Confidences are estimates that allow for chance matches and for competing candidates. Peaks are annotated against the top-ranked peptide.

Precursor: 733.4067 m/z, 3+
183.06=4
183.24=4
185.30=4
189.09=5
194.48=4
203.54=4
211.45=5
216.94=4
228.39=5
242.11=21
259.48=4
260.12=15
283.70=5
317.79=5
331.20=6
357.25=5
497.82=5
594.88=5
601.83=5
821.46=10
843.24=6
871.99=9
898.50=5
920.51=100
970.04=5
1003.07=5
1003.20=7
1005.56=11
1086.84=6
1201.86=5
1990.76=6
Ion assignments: 189.09 = b2, 242.11 = b3-18, 260.12 = b3, 821.46 = y13^2, 871.99 = y14^2, 898.50 = y7-18, 920.51 = y15^2, 970.04 = y16^2, 1005.56 = y17^2
Best hit: TSAVPTIEELIQRLEEITR, probability 0.90
Error: +1.3 ppm
Explained intensity: 62%
Backbone bonds with an ion: 5 of 18
Source protein: Exodeoxyribonuclease 7 small subunit (xseB, Q8KAE9)
Protein's organism: Chlorobaculum tepidum
Neutral mass: 2197.198 Da

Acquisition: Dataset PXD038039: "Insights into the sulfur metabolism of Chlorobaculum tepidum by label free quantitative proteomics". In terms of species, the sample is from Chlorobaculum tepidum TLS. Sample conditions: material: whole cell lysate; time: 40 hours post incubation. For digestion, trypsin was used. Tandem mass spectra were obtained by HCD.